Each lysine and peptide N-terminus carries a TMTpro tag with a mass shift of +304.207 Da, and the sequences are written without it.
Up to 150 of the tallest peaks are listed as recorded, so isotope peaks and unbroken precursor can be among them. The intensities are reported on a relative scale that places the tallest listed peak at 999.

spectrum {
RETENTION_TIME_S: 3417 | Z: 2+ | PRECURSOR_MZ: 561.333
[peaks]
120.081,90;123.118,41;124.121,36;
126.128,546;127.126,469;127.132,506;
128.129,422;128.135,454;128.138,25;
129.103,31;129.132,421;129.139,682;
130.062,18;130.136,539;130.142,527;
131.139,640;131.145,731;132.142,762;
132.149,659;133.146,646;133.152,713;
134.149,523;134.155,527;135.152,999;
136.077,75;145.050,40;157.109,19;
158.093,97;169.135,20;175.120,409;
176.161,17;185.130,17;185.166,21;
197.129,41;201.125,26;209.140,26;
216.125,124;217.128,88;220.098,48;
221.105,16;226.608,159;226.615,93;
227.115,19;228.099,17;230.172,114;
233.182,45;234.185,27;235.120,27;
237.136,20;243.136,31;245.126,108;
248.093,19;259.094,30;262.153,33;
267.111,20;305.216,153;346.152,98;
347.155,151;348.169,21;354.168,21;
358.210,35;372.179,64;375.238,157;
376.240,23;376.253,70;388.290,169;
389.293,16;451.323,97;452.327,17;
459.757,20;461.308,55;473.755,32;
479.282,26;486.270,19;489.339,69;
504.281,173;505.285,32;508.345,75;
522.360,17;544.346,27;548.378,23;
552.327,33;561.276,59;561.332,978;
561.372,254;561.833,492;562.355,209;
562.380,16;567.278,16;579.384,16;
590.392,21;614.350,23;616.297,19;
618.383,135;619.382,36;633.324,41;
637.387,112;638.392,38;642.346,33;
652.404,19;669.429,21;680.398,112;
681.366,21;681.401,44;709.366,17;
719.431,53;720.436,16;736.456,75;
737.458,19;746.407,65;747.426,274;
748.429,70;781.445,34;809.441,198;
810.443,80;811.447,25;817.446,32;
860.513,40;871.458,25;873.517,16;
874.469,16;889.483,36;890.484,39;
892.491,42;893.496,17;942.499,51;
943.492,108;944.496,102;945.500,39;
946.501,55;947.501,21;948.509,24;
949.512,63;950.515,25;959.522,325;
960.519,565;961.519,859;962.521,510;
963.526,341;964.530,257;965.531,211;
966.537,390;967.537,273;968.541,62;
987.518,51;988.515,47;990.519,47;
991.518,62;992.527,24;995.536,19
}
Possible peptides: {"ALEELSR": "50%", "ALEEISR": "50%"}
I/L variants: identical fragment masses.
Fragment ions for the first candidate: 126.13 reporter, 127.13 reporter, 127.13 reporter, 128.13 reporter, 128.14 reporter, 128.14 reporter, 129.13 reporter, 129.14 reporter, 130.14 reporter, 130.14 reporter, 131.14 reporter, 131.15 reporter, 132.14 reporter, 132.15 reporter, 133.15 reporter, 133.15 reporter, 134.15 reporter, 134.16 reporter, 135.15 reporter, 157.11 y1-18, 158.09 y1-17, 175.12 y1, 245.13 y2-17, 262.15 y2, 305.22 intact tag, 354.17 int. LEE-18, 358.21 y3-17, 372.18 int. LEE, 375.24 y3, 376.24 y3 isotope, 376.25 b1, 486.27 y4-18, 489.34 b2, 504.28 y4, 505.29 y4 isotope, 552.33 parent-18^2, 561.33 parent^2, 561.83 parent^2 isotope, 590.39 a3, 616.30 y5-17, 618.38 b3, 619.38 b3 isotope, 633.32 y5, 719.43 a4, 720.44 a4 isotope, 746.41 y6, 747.43 b4, 748.43 b4 isotope, 860.51 b5

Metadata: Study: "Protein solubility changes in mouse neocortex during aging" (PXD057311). The sample originates from Mus musculus. Proteolysis: trypsin. For these measurements the instrument was Orbitrap Exploris 480 and fragmentation was done by HCD.